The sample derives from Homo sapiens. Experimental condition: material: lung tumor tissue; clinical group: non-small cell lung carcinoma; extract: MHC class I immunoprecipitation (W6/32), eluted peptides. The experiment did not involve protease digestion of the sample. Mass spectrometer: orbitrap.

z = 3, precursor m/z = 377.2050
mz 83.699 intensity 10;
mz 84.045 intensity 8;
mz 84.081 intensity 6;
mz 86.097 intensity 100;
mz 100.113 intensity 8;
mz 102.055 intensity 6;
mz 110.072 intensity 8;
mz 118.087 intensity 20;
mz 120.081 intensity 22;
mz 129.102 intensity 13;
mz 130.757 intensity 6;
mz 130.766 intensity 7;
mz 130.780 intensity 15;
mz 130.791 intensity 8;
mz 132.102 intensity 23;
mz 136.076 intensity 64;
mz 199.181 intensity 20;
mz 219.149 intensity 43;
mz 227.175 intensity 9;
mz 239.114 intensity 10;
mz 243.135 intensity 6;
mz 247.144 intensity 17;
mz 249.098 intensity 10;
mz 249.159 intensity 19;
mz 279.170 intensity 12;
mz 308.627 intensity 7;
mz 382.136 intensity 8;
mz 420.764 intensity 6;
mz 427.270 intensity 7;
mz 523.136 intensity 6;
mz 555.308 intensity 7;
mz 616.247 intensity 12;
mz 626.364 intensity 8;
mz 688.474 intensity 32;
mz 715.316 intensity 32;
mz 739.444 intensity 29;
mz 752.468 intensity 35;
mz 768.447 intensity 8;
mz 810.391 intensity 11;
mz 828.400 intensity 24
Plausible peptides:
#1 EHDPHVLLAV (secure)
PTMs: none | Molecular formula: C51H80N14O15 | Theoretical neutral mass: 1128.5928 Da | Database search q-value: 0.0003 | Neutral mass: 1128.593 Da | Order taken from the database: E1-D3, P4-H5, L8-A9
Ions assigned: 118.087 = y1; 382.136 = b3; 616.247 = b5; 308.627 = b5(2+); 715.316 = b6; 828.400 = b7; 249.098 = b2-18; 810.391 = b7-18; 102.055 = a1; 239.114 = a2; 84.045 = immonium E-18; 86.097 = immonium L/I; 110.072 = immonium H